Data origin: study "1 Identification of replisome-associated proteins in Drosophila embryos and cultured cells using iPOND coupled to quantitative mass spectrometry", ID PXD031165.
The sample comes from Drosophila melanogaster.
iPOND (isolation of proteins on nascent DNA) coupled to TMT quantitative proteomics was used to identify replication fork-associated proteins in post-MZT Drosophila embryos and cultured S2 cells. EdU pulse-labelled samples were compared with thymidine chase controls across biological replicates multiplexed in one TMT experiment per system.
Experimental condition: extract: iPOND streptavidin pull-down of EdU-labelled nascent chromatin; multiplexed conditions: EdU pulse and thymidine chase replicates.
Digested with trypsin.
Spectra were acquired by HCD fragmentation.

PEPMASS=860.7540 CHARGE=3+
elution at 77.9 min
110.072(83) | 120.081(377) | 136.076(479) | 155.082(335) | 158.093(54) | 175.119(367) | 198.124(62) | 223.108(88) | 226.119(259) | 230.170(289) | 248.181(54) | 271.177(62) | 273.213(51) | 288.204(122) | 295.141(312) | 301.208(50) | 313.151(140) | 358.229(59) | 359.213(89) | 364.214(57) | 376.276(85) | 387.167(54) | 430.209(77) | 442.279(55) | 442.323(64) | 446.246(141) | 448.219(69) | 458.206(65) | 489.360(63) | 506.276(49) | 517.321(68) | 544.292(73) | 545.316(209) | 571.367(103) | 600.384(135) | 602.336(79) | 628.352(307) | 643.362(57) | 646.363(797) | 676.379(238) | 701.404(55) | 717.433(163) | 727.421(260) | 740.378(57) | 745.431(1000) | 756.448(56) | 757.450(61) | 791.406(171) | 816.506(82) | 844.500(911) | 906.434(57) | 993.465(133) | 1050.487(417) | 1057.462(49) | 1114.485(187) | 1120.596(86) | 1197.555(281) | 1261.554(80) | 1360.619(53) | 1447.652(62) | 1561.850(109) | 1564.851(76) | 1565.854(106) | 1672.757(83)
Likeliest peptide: [TMT6plex]-ESVTVVPGASYFGSDDSFAM[Oxidation]IR [99%]
Formula: C111[13C]4H175N26[15N]O38S; Explained intensity: 79%; Backbone bonds with an ion: 13 of 21; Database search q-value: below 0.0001; Observed mass: 2579.240 Da; Order not fixed by the main ion series: P7-Y11, S14-D16, S17-F18, A19-M20
Peak annotations: 745.431 = b(5), 844.500 = b(6), 646.363 = b(4), 136.076 = imm(Y), 1050.487 = y(10)-CH4SO, 120.081 = imm(F), 175.119 = y(1), 155.082 = int. PG, 628.352 = b(4)-H2O, 230.170 = intact tag, 1197.555 = y(11)-CH4SO, 727.421 = b(5)-H2O, 226.119 = int. PGA, 676.379 = y(6)-CH4SO, 545.316 = b(3), 1114.485 = y(10), 791.406 = y(7)-CH4SO, 717.433 = a(5), 446.246 = b(2), 313.151 = int. PGAS, 993.465 = y(9)-CH4SO, 288.204 = y(2), 359.213 = b(1), 1672.757 = y(16)-CH4SO, 816.506 = a(6), 1261.554 = y(11), 517.321 = a(3), 1447.652 = y(13)-CH4SO, 271.177 = y(2)-NH3, 740.378 = y(6), 906.434 = y(8)-CH4SO, 442.279 = y(4)-CH4SO, 158.093 = y(1)-NH3, 1360.619 = y(12)-CH4SO, 506.276 = y(4), 1057.462 = y(9)